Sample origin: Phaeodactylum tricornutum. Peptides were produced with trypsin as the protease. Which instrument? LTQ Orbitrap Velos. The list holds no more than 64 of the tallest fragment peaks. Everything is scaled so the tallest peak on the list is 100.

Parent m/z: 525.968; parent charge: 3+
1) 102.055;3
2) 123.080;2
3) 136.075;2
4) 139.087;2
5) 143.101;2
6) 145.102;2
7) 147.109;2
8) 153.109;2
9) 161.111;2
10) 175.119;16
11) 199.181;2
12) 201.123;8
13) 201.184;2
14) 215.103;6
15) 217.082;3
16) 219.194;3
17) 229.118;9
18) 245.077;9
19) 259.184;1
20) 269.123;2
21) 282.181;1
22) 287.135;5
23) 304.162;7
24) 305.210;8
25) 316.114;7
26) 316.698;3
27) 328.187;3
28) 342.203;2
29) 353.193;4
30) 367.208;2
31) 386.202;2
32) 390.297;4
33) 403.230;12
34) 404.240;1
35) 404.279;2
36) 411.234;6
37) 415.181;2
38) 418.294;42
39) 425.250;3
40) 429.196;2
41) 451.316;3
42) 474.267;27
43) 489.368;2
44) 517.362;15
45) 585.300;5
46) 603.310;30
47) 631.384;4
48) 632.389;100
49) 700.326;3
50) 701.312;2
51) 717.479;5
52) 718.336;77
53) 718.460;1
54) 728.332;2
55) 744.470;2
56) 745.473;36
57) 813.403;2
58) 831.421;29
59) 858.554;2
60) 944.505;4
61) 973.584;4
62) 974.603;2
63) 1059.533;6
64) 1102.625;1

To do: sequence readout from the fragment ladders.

The neutral mass is 1574.882 Da for the 3+ precursor at m/z 525.968.

Take water plus a proton (19.018) as the start and read the y series from the C-terminus:
y1 175.119: +156.101 = R
y2 304.162: +129.043 = E
y3 403.230: +99.068 = V
y4 474.267: +71.037 = A
y5 603.310: +129.043 = E
y6 718.336: +115.026 = D
y7 831.421: +113.085 = L/I
y8 944.505: +113.084 = L/I
y9 1059.533: +115.028 = D
Mass difference, last y ion to MH+: 516.36 = a gap consistent with L/I + V, after taking off the terminal +304.21

b series, read from the N-terminus, beginning at a proton (1.007):
b1 418.294: +417.287 = L/I with the terminal +304.21
b2 517.362: +99.068 = V
b3 632.389: +115.027 = D
b4 745.473: +113.084 = L/I
b5 858.554: +113.081 = L/I
b6 973.584: +115.030 = D
b7 1102.625: +129.041 = E

With a calculated mass of 1574.882 Da, (itraq8)-LVDLLDEAVER is the matched peptide. Note that the steps do not separate L from I.

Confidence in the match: 0.99
Labelled peaks:
632.389	b3
718.336	y6
418.294	b1
745.473	b4
603.310	y5
831.421	y7
474.267	y4
175.119	y1
517.362	b2
403.230	y3
229.118	DL internal
245.077	DE internal
201.123	DL-CO internal
305.210	whole tag
304.162	y2
316.114	DEA internal
1059.533	y9
215.103	VD internal
717.479	a4
585.300	y5-H2O
287.135	y2-NH3
944.505	y8
973.584	b6
390.297	a1
700.326	y6-H2O
217.082	DE-CO internal
328.187	VDL internal
102.055	Imm-E
701.312	y6-NH3
858.554	b5
415.181	DEAV internal
489.368	a2
813.403	y7-H2O
386.202	y3-NH3
429.196	LDEA internal
342.203	DLL internal
1102.625	b7